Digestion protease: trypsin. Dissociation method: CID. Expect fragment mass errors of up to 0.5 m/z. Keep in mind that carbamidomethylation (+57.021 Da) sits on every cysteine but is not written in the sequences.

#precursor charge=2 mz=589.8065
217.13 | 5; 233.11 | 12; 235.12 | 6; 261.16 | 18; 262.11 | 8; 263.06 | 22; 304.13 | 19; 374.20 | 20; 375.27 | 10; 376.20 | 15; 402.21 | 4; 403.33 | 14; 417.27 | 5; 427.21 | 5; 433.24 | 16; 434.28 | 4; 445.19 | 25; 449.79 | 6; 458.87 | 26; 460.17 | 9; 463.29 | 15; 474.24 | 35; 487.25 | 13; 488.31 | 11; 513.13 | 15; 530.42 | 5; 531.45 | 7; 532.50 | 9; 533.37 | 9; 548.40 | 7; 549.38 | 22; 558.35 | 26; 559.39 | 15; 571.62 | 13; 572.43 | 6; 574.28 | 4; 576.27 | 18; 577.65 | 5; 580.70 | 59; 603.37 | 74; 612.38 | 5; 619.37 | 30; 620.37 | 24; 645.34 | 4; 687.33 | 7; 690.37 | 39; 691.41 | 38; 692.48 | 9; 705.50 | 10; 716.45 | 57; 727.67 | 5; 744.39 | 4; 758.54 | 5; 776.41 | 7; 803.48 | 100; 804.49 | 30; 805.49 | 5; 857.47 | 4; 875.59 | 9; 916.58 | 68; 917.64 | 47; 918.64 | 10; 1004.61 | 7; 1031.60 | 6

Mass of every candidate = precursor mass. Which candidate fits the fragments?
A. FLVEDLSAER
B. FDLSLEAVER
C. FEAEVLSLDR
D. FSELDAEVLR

(B)

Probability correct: 99%
Fragment annotation:
a2+	235.12
b2+	263.06
y2+	304.13
b3+	376.20
y7++	402.21
y3+	403.33
b4-H2O+	445.19
y8-H2O++	449.79
y8++	458.87
b4+	463.29
y4+	474.24
a5+	548.40
b5-H2O+	558.35
b5+	576.27
prec-H2O++	580.70
y5+	603.37
b6-H2O+	687.33
b6+	705.50
y6+	716.45
b7-H2O+	758.54
b7+	776.41
y7+	803.48
y7+ 13C	804.49
b8-H2O+	857.47
b8+	875.59
y8+	916.58
y8+ 13C	917.64
b9+	1004.61
y9+	1031.60